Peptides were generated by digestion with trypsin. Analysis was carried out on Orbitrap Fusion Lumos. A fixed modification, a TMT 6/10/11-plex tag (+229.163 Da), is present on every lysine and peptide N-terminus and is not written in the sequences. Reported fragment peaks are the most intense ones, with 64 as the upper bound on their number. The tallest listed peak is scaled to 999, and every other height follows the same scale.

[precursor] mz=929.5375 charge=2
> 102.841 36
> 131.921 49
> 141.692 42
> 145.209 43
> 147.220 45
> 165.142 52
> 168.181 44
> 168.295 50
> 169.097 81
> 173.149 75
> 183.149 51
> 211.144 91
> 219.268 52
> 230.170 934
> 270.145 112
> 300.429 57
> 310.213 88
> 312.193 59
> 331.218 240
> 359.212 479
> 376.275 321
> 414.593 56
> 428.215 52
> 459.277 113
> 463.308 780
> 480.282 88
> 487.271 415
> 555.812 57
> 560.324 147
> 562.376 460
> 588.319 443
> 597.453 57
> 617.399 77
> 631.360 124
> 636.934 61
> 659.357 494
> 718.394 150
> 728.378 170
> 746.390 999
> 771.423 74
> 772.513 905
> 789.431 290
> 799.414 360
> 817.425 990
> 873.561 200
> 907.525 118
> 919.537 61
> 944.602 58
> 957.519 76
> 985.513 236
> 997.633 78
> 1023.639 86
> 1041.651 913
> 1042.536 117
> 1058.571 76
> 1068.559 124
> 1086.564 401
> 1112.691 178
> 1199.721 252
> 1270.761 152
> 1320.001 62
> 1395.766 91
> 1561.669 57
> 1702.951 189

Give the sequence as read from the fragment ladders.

The precursor ion at m/z 929.5375 carries charge 2+, so its neutral mass is 1857.060 Da.

Stepping through the y ions from the C-terminus, beginning from water plus a proton (19.018):
y1 376.275: +357.257 = K(+229.16)
y2 463.308: +87.033 = S
y3 562.376: +99.068 = V
y5 772.513: +210.137 = a gap, perhaps L/I + P
y6 873.561: +101.048 = T
y7 944.602: +71.041 = A
y8 1041.651: +97.049 = P
y9 1112.691: +71.040 = A
y10 1199.721: +87.030 = S
y11 1270.761: +71.040 = A
Beyond the last y ion, up to the whole peptide (MH+): 587.31 = a gap, not read here

Here is the b series, read from the N-terminus and starting from a proton (1.007):
b1 359.212: +358.205 = E with the terminal +229.16
b2 487.271: +128.059 = Q
b3 588.319: +101.048 = T
b4 659.357: +71.038 = A
b5 746.390: +87.033 = S
b6 817.425: +71.035 = A
b8 985.513: +168.088 = a gap, perhaps A + P
b9 1086.564: +101.051 = T
b? 1395.766: +309.202 = a gap, not read here
Last b -> MH+ - H2O (whole peptide): 444.29 = a gap, perhaps K(+229.16) + S

Reading, N- to C-terminus: EQTASAPAT<gap 210.137>VSK (unresolved stretches are given as masses).

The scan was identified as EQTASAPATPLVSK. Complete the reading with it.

- PL: calculated 210.137, observed 210.137
Peptide mass: 1857.061 Da (calculated).

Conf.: 0.99
Identified fragments:
- 376.275: y1 +K
- 463.308: y2 +S
- 562.376: y3 +V
- 772.513: y5 +PL
- 873.561: y6 +T
- 944.602: y7 +A
- 1041.651: y8 +P
- 1112.691: y9 +A
- 1199.721: y10 +S
- 1270.761: y11 +A
- 359.212: b1 +E
- 487.271: b2 +Q
- 588.319: b3 +T
- 659.357: b4 +A
- 746.390: b5 +S
- 817.425: b6 +A
- 985.513: b8 +PA
- 1086.564: b9 +T
- 1395.766: b12 +PLV
- 1023.639: y8-H2O
- 728.378: b5-H2O
- 799.414: b6-H2O
- 1068.559: b9-H2O
- 331.218: a1
- 459.277: a2
- 560.324: a3
- 631.360: a4
- 718.394: a5
- 789.431: a6
- 957.519: a8
- 1058.571: a9
- 169.097: int(AP)
- 183.149: int(PL-CO)
- 211.144: int(PL)
- 270.145: int(PAT)
- 310.213: int(PLV)
- 312.193: int(TPL)
- 480.282: int(PATPL)
- 230.170: cleaved tag